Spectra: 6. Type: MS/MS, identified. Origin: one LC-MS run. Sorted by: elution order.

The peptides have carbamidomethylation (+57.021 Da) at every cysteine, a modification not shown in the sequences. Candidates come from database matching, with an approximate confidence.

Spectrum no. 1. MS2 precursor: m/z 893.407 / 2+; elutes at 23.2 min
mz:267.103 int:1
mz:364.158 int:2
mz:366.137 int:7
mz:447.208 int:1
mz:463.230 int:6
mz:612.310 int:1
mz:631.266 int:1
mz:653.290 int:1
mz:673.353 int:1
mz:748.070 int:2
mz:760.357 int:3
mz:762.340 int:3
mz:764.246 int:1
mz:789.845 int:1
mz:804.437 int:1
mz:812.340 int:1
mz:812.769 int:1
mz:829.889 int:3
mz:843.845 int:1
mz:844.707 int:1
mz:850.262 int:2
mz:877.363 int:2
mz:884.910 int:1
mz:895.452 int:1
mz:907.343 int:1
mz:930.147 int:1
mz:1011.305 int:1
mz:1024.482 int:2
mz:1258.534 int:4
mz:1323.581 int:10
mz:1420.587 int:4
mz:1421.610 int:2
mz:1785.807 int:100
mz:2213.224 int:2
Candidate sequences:
1. [+42.0106]-SHPVPSDNPSNPENPR (0.90)
PTMs: acetylation on the N-terminus | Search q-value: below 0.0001 | Protein: Peptidyl-prolyl cis-trans isomerase D (ppid, A0A8D0CSN2)
Fragment assignments: [(612.31, "y5"), (1024.48, "y9"), (1323.58, "y12"), (760.36, "y14++"), (364.16, "b3"), (463.23, "b4"), (762.34, "b7"), (447.21, "y8-NH3++"), (653.29, "y12-H2O++"), (884.91, "p-NH3++"), (1785.81, "p")]

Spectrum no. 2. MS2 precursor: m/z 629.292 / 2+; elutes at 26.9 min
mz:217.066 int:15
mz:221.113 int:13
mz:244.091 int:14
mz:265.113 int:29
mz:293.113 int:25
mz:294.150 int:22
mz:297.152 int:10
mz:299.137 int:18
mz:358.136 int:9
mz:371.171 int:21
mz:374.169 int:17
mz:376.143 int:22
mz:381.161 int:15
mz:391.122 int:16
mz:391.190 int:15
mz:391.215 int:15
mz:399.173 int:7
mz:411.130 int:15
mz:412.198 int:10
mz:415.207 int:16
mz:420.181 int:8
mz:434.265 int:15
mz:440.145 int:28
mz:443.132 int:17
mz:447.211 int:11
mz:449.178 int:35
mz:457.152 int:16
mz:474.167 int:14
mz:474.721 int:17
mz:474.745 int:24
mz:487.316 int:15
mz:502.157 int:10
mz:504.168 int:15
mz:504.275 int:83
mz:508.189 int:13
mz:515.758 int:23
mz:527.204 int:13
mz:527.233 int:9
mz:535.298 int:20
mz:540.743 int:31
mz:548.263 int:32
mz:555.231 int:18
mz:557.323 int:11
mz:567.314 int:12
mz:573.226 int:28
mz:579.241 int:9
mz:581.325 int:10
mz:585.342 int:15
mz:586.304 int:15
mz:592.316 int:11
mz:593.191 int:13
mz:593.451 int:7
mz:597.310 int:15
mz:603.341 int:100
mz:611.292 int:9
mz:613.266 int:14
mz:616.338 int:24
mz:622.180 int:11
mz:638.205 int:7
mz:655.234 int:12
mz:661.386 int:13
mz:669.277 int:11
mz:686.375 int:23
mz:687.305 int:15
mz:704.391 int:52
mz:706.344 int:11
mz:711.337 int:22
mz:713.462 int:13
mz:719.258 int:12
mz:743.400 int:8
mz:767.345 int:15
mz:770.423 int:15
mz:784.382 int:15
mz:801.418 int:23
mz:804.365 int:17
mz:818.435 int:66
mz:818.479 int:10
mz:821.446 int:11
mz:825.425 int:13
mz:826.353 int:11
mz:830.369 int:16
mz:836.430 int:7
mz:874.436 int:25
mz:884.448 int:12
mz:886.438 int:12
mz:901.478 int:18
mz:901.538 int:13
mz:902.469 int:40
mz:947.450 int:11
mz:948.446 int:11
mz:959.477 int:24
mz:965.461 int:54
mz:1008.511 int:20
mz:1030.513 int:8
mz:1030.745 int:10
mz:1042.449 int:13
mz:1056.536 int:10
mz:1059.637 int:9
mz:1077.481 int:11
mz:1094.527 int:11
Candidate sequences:
1. YEM[+15.9949]NTVLSER (0.99)
PTMs: oxidation on M3 | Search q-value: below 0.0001
Fragment assignments: [(391.19, "y3"), (504.28, "y4"), (603.34, "y5"), (704.39, "y6"), (818.44, "y7"), (965.46, "y8"), (293.11, "b2"), (440.15, "b3"), (655.23, "b5"), (374.17, "y3-NH3"), (585.34, "y5-H2O"), (686.38, "y6-H2O"), (801.42, "y7-NH3"), (947.45, "y8-H2O"), (948.45, "y8-NH3"), (474.72, "y8-NH3++"), (1030.51, "y9-CH4SO"), (1077.48, "y9-NH3"), (638.21, "b5-NH3"), (265.11, "a2")]

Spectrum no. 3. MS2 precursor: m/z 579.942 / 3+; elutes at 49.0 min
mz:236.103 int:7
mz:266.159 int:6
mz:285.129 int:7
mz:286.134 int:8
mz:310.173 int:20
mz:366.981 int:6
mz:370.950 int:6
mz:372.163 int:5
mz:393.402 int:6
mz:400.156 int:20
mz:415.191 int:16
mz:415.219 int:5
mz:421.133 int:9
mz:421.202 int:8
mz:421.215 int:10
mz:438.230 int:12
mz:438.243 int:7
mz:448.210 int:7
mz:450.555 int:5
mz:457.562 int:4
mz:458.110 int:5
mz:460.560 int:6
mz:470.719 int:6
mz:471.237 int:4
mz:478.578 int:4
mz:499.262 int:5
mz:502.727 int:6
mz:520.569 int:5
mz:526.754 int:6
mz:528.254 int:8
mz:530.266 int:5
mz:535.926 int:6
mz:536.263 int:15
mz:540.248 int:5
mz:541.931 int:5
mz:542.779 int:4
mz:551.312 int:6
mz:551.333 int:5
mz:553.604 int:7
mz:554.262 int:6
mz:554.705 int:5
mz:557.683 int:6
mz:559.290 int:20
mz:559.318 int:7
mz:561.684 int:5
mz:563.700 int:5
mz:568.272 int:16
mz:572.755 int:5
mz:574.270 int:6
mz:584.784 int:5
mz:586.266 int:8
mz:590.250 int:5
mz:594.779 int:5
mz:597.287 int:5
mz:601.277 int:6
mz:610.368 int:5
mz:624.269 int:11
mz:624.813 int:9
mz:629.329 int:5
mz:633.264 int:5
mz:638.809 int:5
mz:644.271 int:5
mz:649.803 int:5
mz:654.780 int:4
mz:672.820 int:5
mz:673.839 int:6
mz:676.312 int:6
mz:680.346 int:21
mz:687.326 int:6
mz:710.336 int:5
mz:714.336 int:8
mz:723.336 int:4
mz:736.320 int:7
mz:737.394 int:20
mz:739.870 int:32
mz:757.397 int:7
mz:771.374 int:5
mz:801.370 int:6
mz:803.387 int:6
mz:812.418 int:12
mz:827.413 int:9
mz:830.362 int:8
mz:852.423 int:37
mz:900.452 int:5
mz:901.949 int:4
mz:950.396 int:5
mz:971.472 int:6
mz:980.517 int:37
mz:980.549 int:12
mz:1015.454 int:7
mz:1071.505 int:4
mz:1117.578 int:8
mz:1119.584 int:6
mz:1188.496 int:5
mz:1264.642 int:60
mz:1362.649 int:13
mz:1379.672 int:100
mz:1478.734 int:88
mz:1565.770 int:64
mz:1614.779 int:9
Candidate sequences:
1. DGSVDFHKDWIQYK (0.99)
PTMs: none | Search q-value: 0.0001 | Protein: Fibrinogen gamma chain (fgg, A0A8D0CT84)
Fragment assignments: [(310.17, "y2"), (438.23, "y3"), (551.31, "y4"), (737.39, "y5"), (852.42, "y6"), (980.52, "y7"), (1117.58, "y8"), (559.29, "y8++"), (1264.64, "y9"), (1379.67, "y10"), (1478.73, "y11"), (739.87, "y11++"), (1565.77, "y12"), (421.20, "y3-NH3"), (1362.65, "y10-NH3"), (803.39, "y13-NH3++"), (574.27, "p-NH3+++"), (266.16, "int. HK"), (400.16, "int. DFH"), (528.25, "int. DFHK")]

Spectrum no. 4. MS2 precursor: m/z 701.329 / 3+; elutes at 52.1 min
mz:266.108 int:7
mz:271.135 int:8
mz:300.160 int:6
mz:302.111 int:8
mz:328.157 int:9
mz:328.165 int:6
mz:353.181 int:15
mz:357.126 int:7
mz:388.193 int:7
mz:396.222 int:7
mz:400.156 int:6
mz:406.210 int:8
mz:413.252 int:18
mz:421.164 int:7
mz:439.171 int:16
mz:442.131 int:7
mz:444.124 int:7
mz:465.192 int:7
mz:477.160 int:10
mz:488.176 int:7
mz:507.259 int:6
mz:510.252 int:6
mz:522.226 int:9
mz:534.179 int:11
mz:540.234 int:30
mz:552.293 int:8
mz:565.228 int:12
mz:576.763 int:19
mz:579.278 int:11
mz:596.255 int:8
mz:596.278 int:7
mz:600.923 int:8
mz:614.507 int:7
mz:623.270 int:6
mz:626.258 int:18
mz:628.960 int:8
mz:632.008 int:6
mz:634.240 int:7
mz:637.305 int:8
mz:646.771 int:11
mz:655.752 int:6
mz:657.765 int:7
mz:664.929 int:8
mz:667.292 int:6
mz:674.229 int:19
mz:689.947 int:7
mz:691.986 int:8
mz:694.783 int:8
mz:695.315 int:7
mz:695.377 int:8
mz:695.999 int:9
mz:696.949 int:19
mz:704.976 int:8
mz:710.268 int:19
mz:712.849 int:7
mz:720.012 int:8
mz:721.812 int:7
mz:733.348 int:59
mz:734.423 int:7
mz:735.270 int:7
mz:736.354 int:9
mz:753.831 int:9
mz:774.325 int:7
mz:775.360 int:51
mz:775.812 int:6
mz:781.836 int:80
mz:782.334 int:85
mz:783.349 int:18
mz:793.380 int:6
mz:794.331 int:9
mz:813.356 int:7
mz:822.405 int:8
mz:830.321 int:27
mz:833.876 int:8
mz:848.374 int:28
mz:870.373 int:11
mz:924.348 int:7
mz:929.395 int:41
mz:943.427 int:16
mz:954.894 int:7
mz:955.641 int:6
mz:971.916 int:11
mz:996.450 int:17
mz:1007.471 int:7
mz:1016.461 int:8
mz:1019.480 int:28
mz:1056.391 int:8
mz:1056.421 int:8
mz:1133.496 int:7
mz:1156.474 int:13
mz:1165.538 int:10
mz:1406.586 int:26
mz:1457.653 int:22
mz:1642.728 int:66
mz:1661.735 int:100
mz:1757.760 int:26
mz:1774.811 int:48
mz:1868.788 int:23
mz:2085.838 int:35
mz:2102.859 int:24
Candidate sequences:
1. AGAQIVGVNCHFDPETCVK (0.99)
PTMs: only the fixed ones | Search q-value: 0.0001 | Protein: Betaine-homocysteine methyltransferase (bhmt, A0A8C9YHS9)
Fragment assignments: [(406.21, "y3"), (507.26, "y4"), (733.35, "y6"), (848.37, "y7"), (646.77, "y10++"), (1406.59, "y11"), (781.84, "y13++"), (1661.74, "y14"), (1774.81, "y15"), (328.17, "b4"), (694.78, "y11-H2O++"), (943.43, "y16-NH3++"), (1007.47, "y18-NH3++"), (695.32, "p-H2O+++"), (488.18, "int. PETC"), (782.33, "y13++ M+1")]

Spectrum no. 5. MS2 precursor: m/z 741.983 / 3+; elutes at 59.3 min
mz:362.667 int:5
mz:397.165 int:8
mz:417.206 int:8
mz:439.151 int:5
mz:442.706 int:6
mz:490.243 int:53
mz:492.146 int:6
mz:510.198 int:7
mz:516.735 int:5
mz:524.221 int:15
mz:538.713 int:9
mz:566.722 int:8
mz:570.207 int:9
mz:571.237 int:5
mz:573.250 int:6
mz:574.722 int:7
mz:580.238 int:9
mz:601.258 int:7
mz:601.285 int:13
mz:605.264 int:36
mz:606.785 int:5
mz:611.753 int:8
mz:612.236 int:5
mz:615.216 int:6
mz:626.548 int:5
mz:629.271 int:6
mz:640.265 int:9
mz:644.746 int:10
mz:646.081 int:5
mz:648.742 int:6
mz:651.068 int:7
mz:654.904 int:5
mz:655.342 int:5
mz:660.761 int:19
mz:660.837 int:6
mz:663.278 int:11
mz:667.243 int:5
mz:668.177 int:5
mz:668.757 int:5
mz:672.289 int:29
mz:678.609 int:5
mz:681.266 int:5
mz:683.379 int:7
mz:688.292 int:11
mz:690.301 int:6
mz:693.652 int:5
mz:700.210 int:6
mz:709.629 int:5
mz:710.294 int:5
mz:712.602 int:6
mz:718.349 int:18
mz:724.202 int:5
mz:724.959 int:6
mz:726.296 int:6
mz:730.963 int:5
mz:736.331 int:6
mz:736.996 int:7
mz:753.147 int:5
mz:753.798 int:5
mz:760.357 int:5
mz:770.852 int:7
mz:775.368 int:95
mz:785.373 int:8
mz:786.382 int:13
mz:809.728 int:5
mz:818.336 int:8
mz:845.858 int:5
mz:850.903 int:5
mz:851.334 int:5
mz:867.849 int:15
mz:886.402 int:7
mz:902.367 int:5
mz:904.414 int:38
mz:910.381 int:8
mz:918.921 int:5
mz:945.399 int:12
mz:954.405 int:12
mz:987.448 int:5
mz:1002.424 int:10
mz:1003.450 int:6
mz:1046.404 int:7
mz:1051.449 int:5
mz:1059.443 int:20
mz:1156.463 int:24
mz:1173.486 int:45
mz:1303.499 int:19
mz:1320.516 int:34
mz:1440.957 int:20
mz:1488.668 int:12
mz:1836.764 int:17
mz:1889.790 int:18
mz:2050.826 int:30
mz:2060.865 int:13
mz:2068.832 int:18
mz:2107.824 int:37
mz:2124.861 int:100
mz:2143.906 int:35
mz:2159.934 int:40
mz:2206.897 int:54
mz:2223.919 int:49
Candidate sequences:
1. VGCAFHLCNNM[+15.9949]EGLDWER (0.99)
PTMs: oxidation on M11 | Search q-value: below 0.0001
Fragment assignments: [(490.24, "y3"), (605.26, "y4"), (718.35, "y5"), (775.37, "y6"), (904.41, "y7"), (1051.45, "y8"), (640.27, "y10++"), (1836.76, "y14"), (954.41, "y15++"), (2124.86, "y17"), (672.29, "b6"), (785.37, "b7"), (945.40, "b8"), (1059.44, "b9"), (1173.49, "b10"), (1320.52, "b11"), (660.76, "b11++"), (753.80, "b13++"), (867.85, "b15++"), (886.40, "y7-H2O"), (987.45, "y8-CH4SO"), (910.38, "y14-NH3++"), (1889.79, "y15-H2O"), (2050.83, "y16-NH3"), (2060.87, "y17-CH4SO"), (2107.82, "y17-NH3"), (1156.46, "b10-NH3"), (1303.50, "b11-NH3"), (2223.92, "p")]

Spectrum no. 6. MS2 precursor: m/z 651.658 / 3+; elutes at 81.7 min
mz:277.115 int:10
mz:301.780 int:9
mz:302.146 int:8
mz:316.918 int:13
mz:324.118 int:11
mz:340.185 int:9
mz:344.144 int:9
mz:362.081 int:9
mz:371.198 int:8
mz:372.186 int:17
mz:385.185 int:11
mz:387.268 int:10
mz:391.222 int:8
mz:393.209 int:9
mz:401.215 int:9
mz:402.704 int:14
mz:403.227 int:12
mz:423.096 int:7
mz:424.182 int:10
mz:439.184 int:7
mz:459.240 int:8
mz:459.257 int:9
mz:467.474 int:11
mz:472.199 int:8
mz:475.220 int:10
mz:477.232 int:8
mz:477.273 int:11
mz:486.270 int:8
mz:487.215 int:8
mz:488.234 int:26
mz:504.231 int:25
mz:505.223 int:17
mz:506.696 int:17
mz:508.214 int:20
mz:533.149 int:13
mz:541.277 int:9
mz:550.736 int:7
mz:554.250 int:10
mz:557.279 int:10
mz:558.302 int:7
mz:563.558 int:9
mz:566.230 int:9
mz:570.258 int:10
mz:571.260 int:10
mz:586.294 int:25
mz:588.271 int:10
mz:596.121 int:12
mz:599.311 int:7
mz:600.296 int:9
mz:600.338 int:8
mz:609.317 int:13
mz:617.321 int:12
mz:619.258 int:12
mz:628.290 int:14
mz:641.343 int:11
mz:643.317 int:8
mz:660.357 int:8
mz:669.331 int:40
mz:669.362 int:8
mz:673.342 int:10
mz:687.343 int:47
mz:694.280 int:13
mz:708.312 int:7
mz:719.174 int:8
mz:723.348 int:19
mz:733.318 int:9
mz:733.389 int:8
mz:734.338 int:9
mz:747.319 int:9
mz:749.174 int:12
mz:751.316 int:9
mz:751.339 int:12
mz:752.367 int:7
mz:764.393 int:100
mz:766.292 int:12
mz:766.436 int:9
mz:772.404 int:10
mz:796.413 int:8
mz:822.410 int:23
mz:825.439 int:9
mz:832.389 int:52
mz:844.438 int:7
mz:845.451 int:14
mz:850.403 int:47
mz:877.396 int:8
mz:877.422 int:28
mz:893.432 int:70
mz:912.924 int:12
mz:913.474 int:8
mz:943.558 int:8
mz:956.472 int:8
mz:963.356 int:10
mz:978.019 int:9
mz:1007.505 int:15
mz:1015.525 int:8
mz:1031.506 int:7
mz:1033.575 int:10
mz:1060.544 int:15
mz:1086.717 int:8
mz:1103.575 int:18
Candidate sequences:
1. VPGFGQTYPIEFLDQNK (0.98)
PTMs: none | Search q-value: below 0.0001 | Protein: Phosphatidylcholine-sterol acyltransferase (lcat, A0A8D0DI92)
Fragment assignments: [(504.23, "y4"), (617.32, "y5"), (764.39, "y6"), (893.43, "y7"), (1103.58, "y9"), (401.22, "b4"), (586.29, "b6"), (687.34, "b7"), (850.40, "b8"), (1060.54, "b10"), (371.20, "y3-H2O"), (372.19, "y3-NH3"), (487.22, "y4-NH3"), (599.31, "y5-H2O"), (600.30, "y5-NH3"), (669.33, "b7-H2O"), (832.39, "b8-H2O"), (558.30, "a6"), (822.41, "a8"), (302.15, "int. PGF"), (340.19, "int. PIE"), (505.22, "int. EFLD"), (588.27, "int. PGFGQT"), (600.34, "int. PIEFL")]

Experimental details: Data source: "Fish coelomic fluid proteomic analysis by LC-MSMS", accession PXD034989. Digestion of the proteins employed trypsin. Spectrometer: timsTOF Pro.